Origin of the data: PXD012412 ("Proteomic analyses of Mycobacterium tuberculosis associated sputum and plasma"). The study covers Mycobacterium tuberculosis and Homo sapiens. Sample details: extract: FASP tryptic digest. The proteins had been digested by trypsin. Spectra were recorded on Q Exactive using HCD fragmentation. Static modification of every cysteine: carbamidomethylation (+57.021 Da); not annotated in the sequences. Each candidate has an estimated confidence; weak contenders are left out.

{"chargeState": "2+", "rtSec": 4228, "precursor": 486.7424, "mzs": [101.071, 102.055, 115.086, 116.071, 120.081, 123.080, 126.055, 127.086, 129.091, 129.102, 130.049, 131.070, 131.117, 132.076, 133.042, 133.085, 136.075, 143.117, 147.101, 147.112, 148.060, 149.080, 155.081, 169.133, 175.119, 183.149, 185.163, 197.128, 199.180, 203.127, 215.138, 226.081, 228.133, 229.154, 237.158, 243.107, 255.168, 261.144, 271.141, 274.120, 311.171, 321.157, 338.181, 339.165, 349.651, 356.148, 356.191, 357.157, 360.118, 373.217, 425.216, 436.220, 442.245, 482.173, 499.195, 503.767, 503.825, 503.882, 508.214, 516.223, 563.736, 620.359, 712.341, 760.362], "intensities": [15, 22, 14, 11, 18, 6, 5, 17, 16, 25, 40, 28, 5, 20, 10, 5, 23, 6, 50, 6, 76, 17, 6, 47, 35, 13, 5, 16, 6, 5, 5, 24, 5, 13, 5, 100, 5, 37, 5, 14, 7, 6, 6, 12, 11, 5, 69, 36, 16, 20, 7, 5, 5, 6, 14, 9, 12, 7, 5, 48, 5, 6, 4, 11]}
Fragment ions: b2 (243.107), y1 (148.060), b3 (356.191), b4 (516.223), y1-H2O (130.049), y2 (261.144), CPV internal (357.157), b2-NH3 (226.081), imm E (102.055), imm Q (101.071), b4-NH3 (499.195), b3-NH3 (339.165), imm C(cam) (133.042), b3-H2O (338.181), b6 (712.341)
Interpretation: NQLCPVIE
Match confidence: almost certain, 98%
Molecular formula: C41H69N11O14S | Share of listed intensity explained: 46% | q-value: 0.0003 | Taxon: Homo sapiens | Stretches of unproven order: N1-Q2, P5-V6